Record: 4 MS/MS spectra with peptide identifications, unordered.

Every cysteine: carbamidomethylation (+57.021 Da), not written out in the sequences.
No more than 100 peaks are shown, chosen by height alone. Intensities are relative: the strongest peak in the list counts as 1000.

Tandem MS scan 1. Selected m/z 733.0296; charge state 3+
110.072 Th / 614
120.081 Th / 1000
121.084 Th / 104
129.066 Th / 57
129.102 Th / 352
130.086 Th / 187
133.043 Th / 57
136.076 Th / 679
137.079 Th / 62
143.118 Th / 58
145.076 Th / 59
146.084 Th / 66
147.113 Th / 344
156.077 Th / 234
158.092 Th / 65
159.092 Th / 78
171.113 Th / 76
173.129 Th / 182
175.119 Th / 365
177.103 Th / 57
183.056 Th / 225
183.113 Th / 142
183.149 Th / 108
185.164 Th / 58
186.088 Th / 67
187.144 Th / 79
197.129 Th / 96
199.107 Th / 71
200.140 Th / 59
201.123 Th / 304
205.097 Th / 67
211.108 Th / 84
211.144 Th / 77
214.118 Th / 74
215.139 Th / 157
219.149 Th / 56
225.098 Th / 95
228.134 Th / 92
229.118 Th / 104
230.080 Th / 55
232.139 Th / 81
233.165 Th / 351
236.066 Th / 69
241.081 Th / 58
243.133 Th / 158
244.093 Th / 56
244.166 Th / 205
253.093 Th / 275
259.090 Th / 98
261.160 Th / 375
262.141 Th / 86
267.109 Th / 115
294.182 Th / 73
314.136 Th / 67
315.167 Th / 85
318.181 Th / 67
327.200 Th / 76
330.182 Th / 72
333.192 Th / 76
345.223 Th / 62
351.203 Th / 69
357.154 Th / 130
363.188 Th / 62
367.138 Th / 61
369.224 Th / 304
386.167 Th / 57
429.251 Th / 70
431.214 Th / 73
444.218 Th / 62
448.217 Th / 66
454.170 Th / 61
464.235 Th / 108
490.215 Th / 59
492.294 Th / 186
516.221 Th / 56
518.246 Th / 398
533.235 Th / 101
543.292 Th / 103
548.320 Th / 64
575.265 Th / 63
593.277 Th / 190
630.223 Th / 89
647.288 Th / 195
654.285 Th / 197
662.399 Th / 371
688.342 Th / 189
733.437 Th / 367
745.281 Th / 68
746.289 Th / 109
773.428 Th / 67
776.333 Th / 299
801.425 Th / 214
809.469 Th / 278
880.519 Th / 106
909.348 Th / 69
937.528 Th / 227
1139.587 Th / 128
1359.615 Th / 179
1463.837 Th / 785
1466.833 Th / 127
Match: YRPAEAIVNAQIDM[+15.9949]FEWK
Certainty: 90%
Assignments: y1 (147.113); y2 (333.192); b6 (688.342); b7 (801.425); b10^2 (543.292); y1-18 (129.102); y1-17 (130.086); a7 (773.428); Imm-F (120.081); Imm-Y (136.076); Imm-W (159.092); Imm-F 13C (121.084); Imm-Y 13C (137.079)

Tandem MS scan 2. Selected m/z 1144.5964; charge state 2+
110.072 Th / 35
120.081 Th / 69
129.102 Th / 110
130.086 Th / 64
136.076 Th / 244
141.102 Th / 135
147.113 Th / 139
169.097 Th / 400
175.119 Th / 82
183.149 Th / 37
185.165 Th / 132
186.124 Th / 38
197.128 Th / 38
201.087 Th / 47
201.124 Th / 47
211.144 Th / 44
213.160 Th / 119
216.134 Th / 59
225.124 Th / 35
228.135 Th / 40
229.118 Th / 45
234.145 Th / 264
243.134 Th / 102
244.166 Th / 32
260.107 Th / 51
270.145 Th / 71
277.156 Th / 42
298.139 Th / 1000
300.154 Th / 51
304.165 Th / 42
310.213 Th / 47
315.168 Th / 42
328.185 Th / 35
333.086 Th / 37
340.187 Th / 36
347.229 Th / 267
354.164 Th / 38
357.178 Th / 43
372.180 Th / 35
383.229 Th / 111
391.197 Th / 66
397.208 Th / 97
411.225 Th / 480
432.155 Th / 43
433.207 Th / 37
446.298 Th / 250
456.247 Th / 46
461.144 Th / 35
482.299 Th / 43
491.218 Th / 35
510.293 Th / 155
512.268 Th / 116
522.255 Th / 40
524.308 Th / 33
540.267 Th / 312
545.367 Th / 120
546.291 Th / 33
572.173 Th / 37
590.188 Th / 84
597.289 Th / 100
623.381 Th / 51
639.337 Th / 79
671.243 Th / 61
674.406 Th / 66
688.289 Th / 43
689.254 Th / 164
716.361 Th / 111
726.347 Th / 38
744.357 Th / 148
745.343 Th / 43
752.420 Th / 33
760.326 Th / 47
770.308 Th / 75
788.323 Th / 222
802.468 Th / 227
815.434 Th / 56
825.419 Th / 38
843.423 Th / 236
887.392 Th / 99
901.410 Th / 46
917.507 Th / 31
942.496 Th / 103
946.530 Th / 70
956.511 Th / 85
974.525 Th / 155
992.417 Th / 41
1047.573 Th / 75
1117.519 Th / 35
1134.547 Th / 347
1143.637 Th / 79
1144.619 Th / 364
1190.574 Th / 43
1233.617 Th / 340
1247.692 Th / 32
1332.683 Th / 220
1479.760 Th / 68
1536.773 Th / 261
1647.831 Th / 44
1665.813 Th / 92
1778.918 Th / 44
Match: VLPAELEGFVVCGDGAEVVLSK
Certainty: 99%
Assignments: y1 (147.113); y2 (234.145); y3 (347.229); y4 (446.298); y5 (545.367); y6 (674.406); y8 (802.468); y10 (974.525); y11 (1134.547); y12 (1233.617); y13 (1332.683); y14 (1479.760); y15 (1536.773); y16 (1665.813); b2 (213.160); b3 (310.213); b5 (510.293); b6 (623.381); b7 (752.420); b9 (956.511); y1-18 (129.102); y1-17 (130.086); y2-18 (216.134); y11-17 (1117.519); a2 (185.165); a5 (482.299); internal-PAE (298.139); internal-LEG (300.154); internal-GFV (304.165); internal-EVV (328.185); internal-CGD (333.086); internal-ELE-18 (354.164); internal-GAEV (357.178); internal-ELE (372.180); internal-LPAE (411.225); internal-VCGD (432.155); internal-EGFV (433.207); internal-PAELE (540.267); internal-PAELEG (597.289); Imm-F (120.081)

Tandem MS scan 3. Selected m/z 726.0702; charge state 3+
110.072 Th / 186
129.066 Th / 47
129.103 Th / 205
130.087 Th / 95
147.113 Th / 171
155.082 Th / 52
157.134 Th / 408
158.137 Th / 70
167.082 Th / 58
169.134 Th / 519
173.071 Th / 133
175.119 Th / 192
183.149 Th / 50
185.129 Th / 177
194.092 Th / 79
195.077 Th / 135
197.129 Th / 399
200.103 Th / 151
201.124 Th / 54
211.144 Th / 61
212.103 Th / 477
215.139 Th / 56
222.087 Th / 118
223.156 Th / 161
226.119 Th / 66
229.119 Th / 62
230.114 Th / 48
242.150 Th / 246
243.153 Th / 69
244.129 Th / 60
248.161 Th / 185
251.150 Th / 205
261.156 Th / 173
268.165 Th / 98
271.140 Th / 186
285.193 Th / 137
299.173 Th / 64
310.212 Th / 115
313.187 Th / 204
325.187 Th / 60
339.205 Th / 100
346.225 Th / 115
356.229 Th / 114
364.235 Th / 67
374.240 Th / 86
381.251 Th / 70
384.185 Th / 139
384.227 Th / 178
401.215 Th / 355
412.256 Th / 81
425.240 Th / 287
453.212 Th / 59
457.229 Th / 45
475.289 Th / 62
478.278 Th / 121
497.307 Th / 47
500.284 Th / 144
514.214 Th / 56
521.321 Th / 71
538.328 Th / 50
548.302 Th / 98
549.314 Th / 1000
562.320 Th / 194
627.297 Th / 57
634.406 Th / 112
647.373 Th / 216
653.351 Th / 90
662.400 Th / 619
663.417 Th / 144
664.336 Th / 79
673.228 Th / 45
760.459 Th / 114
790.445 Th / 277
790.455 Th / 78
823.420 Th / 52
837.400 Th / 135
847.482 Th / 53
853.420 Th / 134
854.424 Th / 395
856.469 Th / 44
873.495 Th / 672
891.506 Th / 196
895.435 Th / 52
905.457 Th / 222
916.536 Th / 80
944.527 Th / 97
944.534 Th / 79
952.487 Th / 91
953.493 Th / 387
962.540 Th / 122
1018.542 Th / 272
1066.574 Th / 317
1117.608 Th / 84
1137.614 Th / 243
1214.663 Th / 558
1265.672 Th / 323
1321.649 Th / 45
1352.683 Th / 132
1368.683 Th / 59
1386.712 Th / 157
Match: HILNALQTAPVLDIDSTLNK
Certainty: 99%
Assignments: y1 (147.113); y2 (261.156); y3 (374.240); y4 (475.289); y5 (562.320); y8 (905.457); y9 (1018.542); y10 (1117.608); y11 (1214.663); b2 (251.150); b3 (364.235); b4 (478.278); b5 (549.314); b6 (662.400); b7 (790.455); b8 (891.506); b9 (962.540); y1-18 (129.103); y1-17 (130.087); y2-17 (244.129); y3-18 (356.229); b3-18 (346.225); b8-18 (873.495); b9-18 (944.534); a2 (223.156); a5 (521.321); a6 (634.406); internal-APV (268.165); internal-LNA (299.173); internal-PVL (310.212); internal-ALQ (313.187); internal-APVL (381.251); internal-ILNA (412.256); internal-PVLD (425.240); internal-LDID (457.229); internal-PVLDI (538.328); internal-PVLDID (653.351); Imm-H (110.072)

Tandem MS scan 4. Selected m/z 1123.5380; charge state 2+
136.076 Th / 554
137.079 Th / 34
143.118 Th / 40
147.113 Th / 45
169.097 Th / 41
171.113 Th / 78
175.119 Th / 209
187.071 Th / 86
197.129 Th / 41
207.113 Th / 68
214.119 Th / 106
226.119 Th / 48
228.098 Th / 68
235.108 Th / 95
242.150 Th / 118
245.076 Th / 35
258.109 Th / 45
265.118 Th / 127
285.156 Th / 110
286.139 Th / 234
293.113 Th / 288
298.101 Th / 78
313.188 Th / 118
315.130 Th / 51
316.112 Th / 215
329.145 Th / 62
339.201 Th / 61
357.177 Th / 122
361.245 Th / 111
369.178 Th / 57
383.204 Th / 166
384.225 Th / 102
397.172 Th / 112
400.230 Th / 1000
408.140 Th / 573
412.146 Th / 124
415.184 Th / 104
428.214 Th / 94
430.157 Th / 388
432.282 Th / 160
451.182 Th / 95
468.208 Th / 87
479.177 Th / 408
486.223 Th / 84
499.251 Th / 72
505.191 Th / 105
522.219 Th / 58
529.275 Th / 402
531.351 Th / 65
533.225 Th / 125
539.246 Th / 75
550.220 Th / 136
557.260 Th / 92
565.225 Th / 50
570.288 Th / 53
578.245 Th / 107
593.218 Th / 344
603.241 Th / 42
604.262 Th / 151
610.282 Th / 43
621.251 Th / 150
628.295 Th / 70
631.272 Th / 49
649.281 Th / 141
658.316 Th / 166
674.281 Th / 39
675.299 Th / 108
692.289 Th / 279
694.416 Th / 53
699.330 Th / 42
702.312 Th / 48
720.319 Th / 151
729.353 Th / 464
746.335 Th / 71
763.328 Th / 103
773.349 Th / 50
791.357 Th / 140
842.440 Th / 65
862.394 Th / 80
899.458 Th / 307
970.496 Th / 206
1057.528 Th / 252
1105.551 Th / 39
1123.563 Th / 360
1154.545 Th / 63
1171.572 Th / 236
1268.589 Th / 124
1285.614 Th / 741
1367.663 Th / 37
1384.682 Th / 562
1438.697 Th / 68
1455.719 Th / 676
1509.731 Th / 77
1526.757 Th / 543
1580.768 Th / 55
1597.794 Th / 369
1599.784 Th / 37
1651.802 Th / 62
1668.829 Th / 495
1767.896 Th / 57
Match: YEDAVAAAAVNNSAGIAEEPQR
Certainty: 99%
Assignments: y1 (175.119); y3 (400.230); y4 (529.275); y5 (658.316); y6 (729.353); y7 (842.440); y8 (899.458); y9 (970.496); y10 (1057.528); y11 (1171.572); y12 (1285.614); y13 (1384.682); y14 (1455.719); y15 (1526.757); y16 (1597.794); y17 (1668.829); y18 (1767.896); b2 (293.113); b3 (408.140); b4 (479.177); b5 (578.245); b6 (649.281); b7 (720.319); b8 (791.357); b9 (862.394); y3-17 (383.204); y11-17 (1154.545); y12-17 (1268.589); y13-17 (1367.663); y14-17 (1438.697); y15-17 (1509.731); y16-17 (1580.768); y17-17 (1651.802); b6-18 (631.272); b7-18 (702.312); b8-18 (773.349); a2 (265.118); a4 (451.182); internal-AV-28 (143.118); internal-AV (171.113); internal-DA (187.071); internal-VN (214.119); internal-PQ (226.119); internal-AVA (242.150); internal-ED (245.076); internal-AVN (285.156); internal-DAV (286.139); internal-EDA-18 (298.101); internal-AVAA (313.188); internal-EDA (316.112); internal-DAVA (357.177); internal-EDAV (415.184); Imm-Y (136.076); Imm-Y 13C (137.079)

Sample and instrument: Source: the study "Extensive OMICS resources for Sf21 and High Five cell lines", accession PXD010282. Species listed for the study: Spodoptera frugiperda and Trichoplusia ni. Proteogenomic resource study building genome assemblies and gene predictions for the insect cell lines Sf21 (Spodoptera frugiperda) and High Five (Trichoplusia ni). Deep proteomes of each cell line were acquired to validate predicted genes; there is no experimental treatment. Enzymatic digestion was performed using trypsin. Peaks come from MaxQuant's processed lists, in which most multiply charged fragments are given as 1+.